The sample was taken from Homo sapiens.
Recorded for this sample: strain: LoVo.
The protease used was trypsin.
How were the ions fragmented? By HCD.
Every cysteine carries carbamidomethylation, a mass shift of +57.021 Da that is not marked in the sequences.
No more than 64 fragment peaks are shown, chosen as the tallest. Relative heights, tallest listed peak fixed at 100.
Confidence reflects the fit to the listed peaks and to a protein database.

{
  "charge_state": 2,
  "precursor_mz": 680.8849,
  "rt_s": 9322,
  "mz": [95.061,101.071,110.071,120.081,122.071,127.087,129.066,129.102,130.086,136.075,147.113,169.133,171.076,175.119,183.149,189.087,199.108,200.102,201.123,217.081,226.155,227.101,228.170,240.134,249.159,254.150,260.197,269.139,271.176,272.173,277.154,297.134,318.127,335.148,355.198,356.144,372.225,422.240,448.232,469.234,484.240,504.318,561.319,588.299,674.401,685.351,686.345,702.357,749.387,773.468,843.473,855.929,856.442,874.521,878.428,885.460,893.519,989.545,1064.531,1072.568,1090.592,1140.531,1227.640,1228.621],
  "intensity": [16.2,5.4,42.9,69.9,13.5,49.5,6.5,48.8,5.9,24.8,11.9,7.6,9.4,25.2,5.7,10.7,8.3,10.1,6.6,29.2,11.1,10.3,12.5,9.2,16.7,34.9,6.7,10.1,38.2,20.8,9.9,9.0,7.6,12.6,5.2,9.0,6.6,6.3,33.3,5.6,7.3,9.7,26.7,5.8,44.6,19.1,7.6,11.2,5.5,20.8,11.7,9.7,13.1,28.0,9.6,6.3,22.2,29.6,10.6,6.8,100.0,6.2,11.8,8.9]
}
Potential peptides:
* [Carbamyl]-VKTDTVLILCR - 99%
Mods: carbamylation on the N-terminus; Molecular formula: C58H105N17O18S; Theoretical neutral mass: 1359.7544 Da; Error: +0.6 ppm; Explained intensity: 38%; From protein: Calcyclin-binding protein (CACYBP, Q9HB71); Residues: 145-155; Precursor neutral mass: 1359.755 Da
Identified fragments: y1 at 175.119; y2 at 335.148; y3 at 448.232; y4 at 561.319; y5 at 674.401; y6 at 773.468; y7 at 874.521; y8 at 989.545; y9 at 1090.592; b2 at 271.176; b3 at 372.225; b5 at 588.299; y2-NH3 at 318.127; b2-NH3 at 254.150; b3-NH3 at 355.198